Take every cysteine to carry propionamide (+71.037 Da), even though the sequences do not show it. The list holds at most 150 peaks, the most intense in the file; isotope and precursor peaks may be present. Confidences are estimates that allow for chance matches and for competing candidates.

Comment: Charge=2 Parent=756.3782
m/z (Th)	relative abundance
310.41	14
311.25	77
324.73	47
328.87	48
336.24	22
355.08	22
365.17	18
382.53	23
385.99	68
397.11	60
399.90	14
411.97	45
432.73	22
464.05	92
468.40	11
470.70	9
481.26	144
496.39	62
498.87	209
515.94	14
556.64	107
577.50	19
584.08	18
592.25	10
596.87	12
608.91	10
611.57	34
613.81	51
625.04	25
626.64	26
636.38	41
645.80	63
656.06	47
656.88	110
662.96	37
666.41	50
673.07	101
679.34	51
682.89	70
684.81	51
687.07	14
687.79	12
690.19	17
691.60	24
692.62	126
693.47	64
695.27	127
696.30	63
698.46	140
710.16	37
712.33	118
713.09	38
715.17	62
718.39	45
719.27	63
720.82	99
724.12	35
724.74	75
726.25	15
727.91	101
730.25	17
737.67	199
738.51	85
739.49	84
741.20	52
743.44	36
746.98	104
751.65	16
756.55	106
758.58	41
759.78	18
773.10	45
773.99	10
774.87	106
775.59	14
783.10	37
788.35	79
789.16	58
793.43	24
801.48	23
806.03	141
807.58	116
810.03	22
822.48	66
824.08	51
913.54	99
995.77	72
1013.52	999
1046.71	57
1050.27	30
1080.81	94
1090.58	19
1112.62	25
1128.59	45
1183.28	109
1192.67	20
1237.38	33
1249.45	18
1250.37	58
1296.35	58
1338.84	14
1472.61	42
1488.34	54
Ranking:
1. GSAIAVPNDPTNEAR | 0.99
Modifications: none
Formula: C62H102N20O24
Calculated monoisotopic mass: 1510.7376 Da
Error: +2.8 ppm
Share of listed intensity explained: 29%
Backbone bonds with an ion: 6 of 14
Organism: Desulfovibrio falkowii
Measured neutral mass: 1510.742 Da
Residues the ladder does not order: S2-A3, P7-N8, D9-R15
Fragment ions:
b4	328.87
b6-H2O	481.26
b6	498.87
y10++	556.64
b8	710.16
y14++	727.91
p-H2O++	746.98
y9	1013.52
y11	1183.28
y12	1296.35

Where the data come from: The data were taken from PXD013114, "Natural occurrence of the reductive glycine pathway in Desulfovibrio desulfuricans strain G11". Organism(s): Desulfovibrio falkowii. The sample: strain: G11 (DSM 7057); material: cells; medium: heterotrophic (acetate/H2/CO2/sulphate); time: late exponential phase. Protein cleavage by trypsin. Mass spectrometer: LTQ Orbitrap. Fragmentation method: CID. Fragment tolerance: 0.5 m/z.